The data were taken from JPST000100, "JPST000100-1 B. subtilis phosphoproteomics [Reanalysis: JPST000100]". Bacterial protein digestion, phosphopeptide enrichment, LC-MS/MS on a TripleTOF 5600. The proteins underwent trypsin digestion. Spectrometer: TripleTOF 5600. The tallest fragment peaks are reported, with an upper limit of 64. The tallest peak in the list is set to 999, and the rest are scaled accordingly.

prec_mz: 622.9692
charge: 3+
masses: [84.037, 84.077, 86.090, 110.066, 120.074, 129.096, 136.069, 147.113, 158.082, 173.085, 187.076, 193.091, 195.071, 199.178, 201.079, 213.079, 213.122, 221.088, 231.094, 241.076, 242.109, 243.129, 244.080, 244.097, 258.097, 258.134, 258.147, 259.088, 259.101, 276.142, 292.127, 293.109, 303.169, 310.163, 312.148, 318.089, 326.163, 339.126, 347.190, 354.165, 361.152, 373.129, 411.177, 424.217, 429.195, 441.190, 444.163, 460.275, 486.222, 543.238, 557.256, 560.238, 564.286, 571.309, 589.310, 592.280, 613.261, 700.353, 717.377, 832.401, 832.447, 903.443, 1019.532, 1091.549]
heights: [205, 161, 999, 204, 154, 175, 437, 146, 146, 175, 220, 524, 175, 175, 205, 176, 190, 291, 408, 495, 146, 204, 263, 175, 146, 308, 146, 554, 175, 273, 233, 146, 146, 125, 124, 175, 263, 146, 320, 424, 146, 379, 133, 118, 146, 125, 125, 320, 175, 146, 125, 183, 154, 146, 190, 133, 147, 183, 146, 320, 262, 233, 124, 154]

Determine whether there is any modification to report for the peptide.
No, none.

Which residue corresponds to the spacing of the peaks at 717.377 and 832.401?
Here the gap is 115.024, a match for aspartate (D) with its residue mass of 115.027.

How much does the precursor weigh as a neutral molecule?
M = (m/z − 1.00728) × 3 = 1865.886 Da.

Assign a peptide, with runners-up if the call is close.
{"EEIIGYASTADQELAEK": 0.99}

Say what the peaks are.
147.113 -> y1, 231.094 -> a2, 258.147 -> y2-18, 259.088 -> b2, 292.127 -> GYA internal, 347.190 -> y3, 354.165 -> b3-18, 460.275 -> y4, 571.309 -> y5-18, 589.310 -> y5, 700.353 -> y6-17, 717.377 -> y6, 832.401 -> y7, 903.443 -> y8

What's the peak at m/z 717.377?
m/z 717.377 is identified as y6, representing the last 6 residues (QELAEK), charge 1+.

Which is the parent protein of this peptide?
1-pyrroline-5-carboxylate dehydrogenase (rocA, P39634), residues 61 to 77.

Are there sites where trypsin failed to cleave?
Missed sites: 0.

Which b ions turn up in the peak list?
b2.